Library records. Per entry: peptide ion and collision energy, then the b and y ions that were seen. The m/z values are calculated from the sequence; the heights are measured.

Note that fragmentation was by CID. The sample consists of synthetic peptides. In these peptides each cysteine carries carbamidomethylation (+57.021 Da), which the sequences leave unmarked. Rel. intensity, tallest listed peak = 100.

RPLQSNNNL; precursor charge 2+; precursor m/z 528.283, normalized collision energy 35
- 246.145(7) [y2]
- 248.156(1) [b4²⁺]
- 254.161(21) [b2]
- 348.693(1) [b6²⁺]
- 360.188(4) [y3]
- 367.245(14) [b3]
- 405.714(9) [b7²⁺]
- 462.736(100) [b8²⁺]
- 474.231(4) [y4]
- 495.304(38) [b4]
- 561.263(14) [y5]
- 582.336(6) [b5]
- 689.321(7) [y6]
- 696.379(12) [b6]
- 802.405(10) [y7]
- 810.422(22) [b7]
- 899.458(1) [y8]
- 924.465(9) [b8]

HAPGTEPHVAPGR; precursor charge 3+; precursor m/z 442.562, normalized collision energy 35
- 165.100(1) [y3²⁺]
- 175.119(1) [y1]
- 182.092(1) [b4²⁺]
- 209.103(29) [b2]
- 232.140(1) [y2]
- 250.153(1) [y5²⁺]
- 297.138(1) [b6²⁺]
- 306.156(1) [b3]
- 318.682(3) [y6²⁺]
- 329.193(5) [y3]
- 345.664(1) [b7²⁺]
- 367.209(51) [y7²⁺]
- 400.230(15) [y4]
- 414.193(13) [b8²⁺]
- 431.730(2) [y8²⁺]
- 463.728(5) [b9²⁺]
- 464.225(5) [b5]
- 482.254(1) [y9²⁺]
- 499.246(17) [b10²⁺]
- 499.299(17) [y5]
- 510.765(3) [y10²⁺]
- 547.773(1) [b11²⁺]
- 559.291(100) [y11²⁺]
- 576.283(2) [b12²⁺]
- 593.268(20) [b6]
- 594.810(16) [y12²⁺]
- 636.358(2) [y6]
- 690.321(1) [b7]
- 733.410(7) [y7]
- 827.379(1) [b8]
- 862.453(1) [y8]
- 963.501(1) [y9]
- 1020.522(1) [y10]

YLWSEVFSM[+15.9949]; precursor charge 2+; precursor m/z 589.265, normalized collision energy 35
- 166.053(2) [y1]
- 253.085(22) [y2]
- 277.155(4) [b2]
- 400.154(100) [y3]
- 463.234(8) [b3]
- 499.222(45) [y4]
- 550.266(5) [b4]
- 628.265(4) [y5]
- 679.309(33) [b5]
- 715.297(10) [y6]
- 778.377(91) [b6]
- 901.376(7) [y7]
- 925.445(26) [b7]
- 1012.477(8) [b8]
- 1014.460(1) [y8]